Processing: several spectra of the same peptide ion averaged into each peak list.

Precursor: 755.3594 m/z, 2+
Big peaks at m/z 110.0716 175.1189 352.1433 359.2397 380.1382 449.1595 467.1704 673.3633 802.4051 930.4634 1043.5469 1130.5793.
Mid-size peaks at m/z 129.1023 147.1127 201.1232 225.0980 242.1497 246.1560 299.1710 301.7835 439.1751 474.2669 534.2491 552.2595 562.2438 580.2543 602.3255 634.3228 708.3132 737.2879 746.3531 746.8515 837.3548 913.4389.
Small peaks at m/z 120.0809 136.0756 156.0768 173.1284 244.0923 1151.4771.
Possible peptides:
- Q(pyro)MHSLQEAQDIAR (high)
Mods: cyclisation to pyroglutamate on Q1; Elemental formula: C62H100N20O22S; Cleavages seen: 11 of 12; Residues whose order the peaks leave open: Q1-M2
Assigned peaks: y1 at 175.1189 | y2 at 246.1560 | y3 at 359.2397 | y4 at 474.2669 | y5 at 602.3255 | y6 at 673.3633 | y7 at 802.4051 | y8 at 930.4634 | y9 at 1043.5469 | y10 at 1130.5793 | y11 2+ at 634.3228 | b3 at 380.1382 | b4 at 467.1704 | b5 at 580.2543 | b6 at 708.3132 | b7 at 837.3548 | b10 at 1151.4771 | y8-NH3 at 913.4389 | b4-H2O at 449.1595 | b5-H2O at 562.2438 | a3 at 352.1433 | a4 at 439.1751 | a5 at 552.2595 | precursor-H2O 2+ at 746.3531 | precursor-NH3 2+ at 746.8515 | internal-SL-CO at 173.1284 | internal-SL at 201.1232 | internal-HS at 225.0980 | internal-LQ at 242.1497 | internal-QD at 244.0923 | H immonium at 110.0716

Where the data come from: The sample is from Escherichia coli. Fragment ions were generated by HCD.